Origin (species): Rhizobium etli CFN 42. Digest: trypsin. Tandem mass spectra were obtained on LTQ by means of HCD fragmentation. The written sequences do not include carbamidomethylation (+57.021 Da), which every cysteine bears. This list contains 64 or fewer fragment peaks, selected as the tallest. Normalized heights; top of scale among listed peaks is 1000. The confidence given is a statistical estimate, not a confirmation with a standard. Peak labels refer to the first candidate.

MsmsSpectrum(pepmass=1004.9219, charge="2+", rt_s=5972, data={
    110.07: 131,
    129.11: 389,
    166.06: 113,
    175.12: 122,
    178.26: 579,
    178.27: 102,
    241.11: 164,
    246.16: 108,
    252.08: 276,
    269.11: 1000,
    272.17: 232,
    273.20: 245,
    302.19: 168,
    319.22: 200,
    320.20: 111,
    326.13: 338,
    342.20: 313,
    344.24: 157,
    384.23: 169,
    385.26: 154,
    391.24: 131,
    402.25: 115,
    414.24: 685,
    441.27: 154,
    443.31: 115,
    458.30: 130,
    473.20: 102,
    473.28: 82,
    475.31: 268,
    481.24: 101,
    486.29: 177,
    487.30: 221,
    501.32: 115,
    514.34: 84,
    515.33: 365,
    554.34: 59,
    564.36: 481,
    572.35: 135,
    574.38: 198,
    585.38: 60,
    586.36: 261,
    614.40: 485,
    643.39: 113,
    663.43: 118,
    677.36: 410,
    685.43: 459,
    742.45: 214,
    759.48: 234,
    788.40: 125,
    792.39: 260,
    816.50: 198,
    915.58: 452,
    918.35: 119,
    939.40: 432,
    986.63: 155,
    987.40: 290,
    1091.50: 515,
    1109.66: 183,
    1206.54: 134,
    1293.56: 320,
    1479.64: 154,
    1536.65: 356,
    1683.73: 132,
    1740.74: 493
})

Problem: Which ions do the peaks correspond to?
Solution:
- 110.07: imm H
- 175.12: y1
- 241.11: a2
- 269.11: b2
- 272.17: y2
- 326.13: b3
- 385.26: y3
- 473.20: b4
- 677.36: y5
- 792.39: y6
- 918.35: b9
- 939.40: y17²⁺
- 1091.50: y9
- 1206.54: y10
- 1293.56: y11
- 1479.64: y13
- 1536.65: y14
- 1683.73: y15
- 1740.74: y16

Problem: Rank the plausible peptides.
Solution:
- MHGFGGESDSPDDYELPR, confident

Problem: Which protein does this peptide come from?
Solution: Hypothetical conserved protein (RHE_CH01636, Q2K9Q1), residues 131 to 148.